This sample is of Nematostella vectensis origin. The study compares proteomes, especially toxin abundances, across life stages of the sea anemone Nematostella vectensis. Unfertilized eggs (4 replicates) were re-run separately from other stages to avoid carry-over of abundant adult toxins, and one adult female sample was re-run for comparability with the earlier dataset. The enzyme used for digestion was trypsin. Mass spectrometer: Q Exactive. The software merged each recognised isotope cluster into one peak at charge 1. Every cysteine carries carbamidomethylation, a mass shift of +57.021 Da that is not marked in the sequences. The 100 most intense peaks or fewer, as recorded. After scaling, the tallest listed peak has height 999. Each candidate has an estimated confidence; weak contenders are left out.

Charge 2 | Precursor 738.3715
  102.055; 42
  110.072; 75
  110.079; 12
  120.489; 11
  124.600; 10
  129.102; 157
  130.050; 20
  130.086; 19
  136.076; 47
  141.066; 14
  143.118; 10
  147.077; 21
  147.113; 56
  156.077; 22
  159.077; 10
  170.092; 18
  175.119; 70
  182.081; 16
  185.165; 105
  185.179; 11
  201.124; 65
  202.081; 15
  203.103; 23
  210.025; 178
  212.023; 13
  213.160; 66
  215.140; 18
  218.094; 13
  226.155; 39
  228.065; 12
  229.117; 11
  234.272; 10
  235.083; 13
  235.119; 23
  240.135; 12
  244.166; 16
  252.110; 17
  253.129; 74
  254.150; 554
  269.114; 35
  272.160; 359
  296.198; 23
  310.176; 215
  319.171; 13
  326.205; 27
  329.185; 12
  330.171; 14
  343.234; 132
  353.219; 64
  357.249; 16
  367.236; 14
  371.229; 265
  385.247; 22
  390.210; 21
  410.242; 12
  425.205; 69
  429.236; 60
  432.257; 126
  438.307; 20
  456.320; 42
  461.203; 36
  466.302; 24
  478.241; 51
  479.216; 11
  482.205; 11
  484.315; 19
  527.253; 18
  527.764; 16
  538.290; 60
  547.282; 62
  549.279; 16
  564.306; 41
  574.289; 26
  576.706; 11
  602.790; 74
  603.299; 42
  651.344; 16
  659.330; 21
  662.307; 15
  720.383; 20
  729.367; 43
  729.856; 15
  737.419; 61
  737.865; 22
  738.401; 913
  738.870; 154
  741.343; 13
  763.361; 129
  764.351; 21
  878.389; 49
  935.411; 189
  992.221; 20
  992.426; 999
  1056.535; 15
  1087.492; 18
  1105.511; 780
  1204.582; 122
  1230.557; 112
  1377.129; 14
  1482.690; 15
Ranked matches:
1. GTIVLGGDTDDKER	very strong, 99%
Modifications: none; Bond coverage: 11 of 13; Source protein: Aldehyde dehydrogenase domain-containing protein (NEMVEDRAFT_v1g170078, A7SFM8); Organism: Nematostella vectensis; Order taken from the database: G1-T2, K12-E13
Peak annotations:
102.055: imm. E
141.066: b2-H2O
159.077: b2
175.119: y1
185.165: int IV-CO
213.160: int IV
215.140: int TI
244.166: a3
254.150: b3-H2O
272.160: b3
343.234: a4
353.219: b4-H2O
371.229: b4
432.257: y3
456.320: a5
466.302: b5-H2O
484.315: b5
547.282: y4
602.790: y11 2+
659.330: y12 2+
662.307: y5
729.367: p-H2O 2+
729.856: p-NH3 2+
763.361: y6
878.389: y7
935.411: y8
992.426: y9
1087.492: y10-H2O
1105.511: y10
1204.582: y11